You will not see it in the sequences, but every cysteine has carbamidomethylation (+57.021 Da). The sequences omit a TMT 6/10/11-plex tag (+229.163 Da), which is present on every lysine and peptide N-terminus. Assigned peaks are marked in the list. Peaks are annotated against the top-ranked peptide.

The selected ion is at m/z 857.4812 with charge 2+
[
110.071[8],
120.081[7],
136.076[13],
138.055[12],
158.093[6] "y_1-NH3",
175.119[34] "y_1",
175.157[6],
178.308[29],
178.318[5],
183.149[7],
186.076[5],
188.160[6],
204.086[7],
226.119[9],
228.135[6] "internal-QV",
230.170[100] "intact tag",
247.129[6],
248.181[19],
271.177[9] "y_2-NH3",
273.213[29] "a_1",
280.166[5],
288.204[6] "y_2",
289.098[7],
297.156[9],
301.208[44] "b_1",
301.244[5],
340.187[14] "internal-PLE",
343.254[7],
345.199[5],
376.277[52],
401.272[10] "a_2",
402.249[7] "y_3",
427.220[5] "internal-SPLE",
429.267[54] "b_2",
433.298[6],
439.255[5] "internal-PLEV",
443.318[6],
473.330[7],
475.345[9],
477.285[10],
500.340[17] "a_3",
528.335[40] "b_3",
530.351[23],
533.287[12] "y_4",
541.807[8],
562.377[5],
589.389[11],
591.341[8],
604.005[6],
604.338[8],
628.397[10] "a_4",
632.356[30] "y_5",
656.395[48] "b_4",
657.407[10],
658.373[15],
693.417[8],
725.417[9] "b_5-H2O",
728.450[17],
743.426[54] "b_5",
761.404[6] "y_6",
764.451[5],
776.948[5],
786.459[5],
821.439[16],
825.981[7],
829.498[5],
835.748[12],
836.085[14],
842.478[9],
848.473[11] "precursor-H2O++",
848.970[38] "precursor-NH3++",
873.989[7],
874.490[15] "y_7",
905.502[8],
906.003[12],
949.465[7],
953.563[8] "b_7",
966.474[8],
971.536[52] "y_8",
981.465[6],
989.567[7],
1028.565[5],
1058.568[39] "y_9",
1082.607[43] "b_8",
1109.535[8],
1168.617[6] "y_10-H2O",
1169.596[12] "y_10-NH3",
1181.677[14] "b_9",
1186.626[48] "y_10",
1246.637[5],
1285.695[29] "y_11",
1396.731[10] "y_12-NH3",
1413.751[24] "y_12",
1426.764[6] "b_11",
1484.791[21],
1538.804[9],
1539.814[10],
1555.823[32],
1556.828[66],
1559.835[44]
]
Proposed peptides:
#1 AQVQSPLEVMNIR (0.99)
Mods: only the fixed ones
Calculated mass: 1712.9446 Da
Matched intensity: 56%
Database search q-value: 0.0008
Observed mass: 1712.948 Da
Order taken from the database: none

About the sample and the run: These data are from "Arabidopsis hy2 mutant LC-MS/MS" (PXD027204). The sample is from Arabidopsis thaliana. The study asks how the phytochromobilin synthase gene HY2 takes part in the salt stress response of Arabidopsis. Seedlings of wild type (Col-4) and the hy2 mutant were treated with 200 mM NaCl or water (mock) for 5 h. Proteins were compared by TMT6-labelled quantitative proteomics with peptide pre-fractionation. Seedlings lysed in urea/SDS buffer, FASP digestion, TMT6 labelling, offline pre-fractionation on Ultimate 3000, nano-LC-MS/MS on Orbitrap Fusion Lumos with EASY-nLC; Proteome Discoverer 2.1 and Scaffold Q+. Protease used: trypsin. The instrument in this experiment was Orbitrap Fusion Lumos; ions were fragmented by HCD.